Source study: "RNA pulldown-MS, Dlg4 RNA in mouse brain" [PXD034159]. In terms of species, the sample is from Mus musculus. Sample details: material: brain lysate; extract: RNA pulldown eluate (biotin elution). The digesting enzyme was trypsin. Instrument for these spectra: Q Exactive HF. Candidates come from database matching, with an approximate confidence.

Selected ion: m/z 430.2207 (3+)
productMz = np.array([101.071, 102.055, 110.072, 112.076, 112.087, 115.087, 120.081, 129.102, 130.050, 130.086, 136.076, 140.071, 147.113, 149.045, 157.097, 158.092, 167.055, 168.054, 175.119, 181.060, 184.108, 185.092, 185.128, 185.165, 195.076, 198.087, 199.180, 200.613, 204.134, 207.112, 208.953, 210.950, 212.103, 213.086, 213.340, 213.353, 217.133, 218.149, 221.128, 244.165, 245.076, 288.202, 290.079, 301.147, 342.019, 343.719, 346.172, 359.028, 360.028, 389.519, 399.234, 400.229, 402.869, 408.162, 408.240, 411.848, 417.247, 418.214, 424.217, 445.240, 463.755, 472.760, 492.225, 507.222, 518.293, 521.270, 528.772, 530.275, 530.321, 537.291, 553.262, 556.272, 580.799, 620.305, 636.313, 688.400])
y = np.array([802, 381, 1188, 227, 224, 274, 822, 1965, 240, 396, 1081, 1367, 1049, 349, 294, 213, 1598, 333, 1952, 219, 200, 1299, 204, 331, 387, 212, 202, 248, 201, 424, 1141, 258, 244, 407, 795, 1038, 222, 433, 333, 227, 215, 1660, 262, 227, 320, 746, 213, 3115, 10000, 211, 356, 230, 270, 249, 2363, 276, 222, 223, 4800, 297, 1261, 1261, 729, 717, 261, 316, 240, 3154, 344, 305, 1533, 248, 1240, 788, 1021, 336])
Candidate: QTDEERLELR
Conf.: 0.99
Precursor error: -1.3 ppm | Intensity explained: 35% | Backbone bonds with an ion: 8 of 9 | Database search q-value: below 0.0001 | Observed mass: 1287.640 Da | Residues whose order the peaks leave open: R6-L7
Ions assigned:
ion	m/z
y1	175.119
y2	288.202
y3	417.247
y5 2+	343.719
y6 2+	408.240
y7 2+	472.760
y8 2+	530.275
y9 2+	580.799
y1-NH3	158.092
y3-H2O	399.234
y3-NH3 2+	200.613
y7-H2O 2+	463.755
y8-H2O 2+	521.270
b2-H2O	212.103
b2-NH3	213.086
b8-H2O 2+	492.225
a1	101.071
p-H2O 3+	424.217
immonium E	102.055
immonium R-NH3	112.087